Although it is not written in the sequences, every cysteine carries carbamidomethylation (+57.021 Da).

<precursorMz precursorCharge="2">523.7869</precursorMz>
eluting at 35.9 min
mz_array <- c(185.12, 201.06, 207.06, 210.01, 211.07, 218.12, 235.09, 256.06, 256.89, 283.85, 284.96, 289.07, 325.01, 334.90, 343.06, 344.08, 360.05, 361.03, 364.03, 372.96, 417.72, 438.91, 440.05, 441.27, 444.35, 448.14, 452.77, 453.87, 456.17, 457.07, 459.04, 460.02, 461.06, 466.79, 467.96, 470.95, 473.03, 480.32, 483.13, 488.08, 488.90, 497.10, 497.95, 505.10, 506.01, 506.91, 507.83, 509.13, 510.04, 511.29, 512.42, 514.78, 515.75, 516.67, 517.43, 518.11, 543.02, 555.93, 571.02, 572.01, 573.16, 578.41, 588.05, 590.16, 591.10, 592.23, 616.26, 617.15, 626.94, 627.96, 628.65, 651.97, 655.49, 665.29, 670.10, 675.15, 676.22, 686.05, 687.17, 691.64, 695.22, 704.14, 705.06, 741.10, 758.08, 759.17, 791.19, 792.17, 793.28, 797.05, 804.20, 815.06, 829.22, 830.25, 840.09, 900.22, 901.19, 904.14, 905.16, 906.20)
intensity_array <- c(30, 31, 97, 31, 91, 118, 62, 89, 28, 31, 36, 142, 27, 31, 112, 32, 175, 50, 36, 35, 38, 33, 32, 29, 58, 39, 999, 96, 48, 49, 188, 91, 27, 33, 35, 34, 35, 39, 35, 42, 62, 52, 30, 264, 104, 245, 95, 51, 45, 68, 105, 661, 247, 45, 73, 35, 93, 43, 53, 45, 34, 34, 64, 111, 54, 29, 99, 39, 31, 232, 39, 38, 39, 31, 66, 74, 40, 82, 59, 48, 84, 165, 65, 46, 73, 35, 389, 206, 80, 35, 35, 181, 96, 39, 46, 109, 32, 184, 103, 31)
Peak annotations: [(289.07, "y3 +AAK"), (360.05, "y4 +A"), (459.04, "y5 +V"), (590.16, "y6 +M"), (704.14, "y7 +N"), (791.19, "y8 +S"), (452.77, "y9++ +L"), (256.06, "b3 +AAL"), (343.06, "b4 +S"), (457.07, "b5 +N"), (588.05, "b6 +M"), (829.22, "b9 +VAA"), (900.22, "b10 +A"), (325.01, "b4-H2O"), (571.02, "b6-NH3"), (670.10, "b7-NH3"), (514.78, "parent-H2O++"), (361.03, "y4 M+1"), (591.10, "y6 M+1"), (705.06, "y7 M+1"), (792.17, "y8 M+1"), (830.25, "b9 M+1"), (901.19, "b10 M+1")]
Possible identities:
* AALSNMVAAAK, very high, 99%
Modified residues: none
Chemical formula: C44H79N13O14S
Precursor mass error: +0.2 ppm
Share of listed intensity explained: 44%
Bonds covered: 9 of 10
Neutral mass: 1045.559 Da
Order taken from the database: none

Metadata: Digested with trypsin. Fragmentation | CID. Fragment tolerance: 0.5 m/z.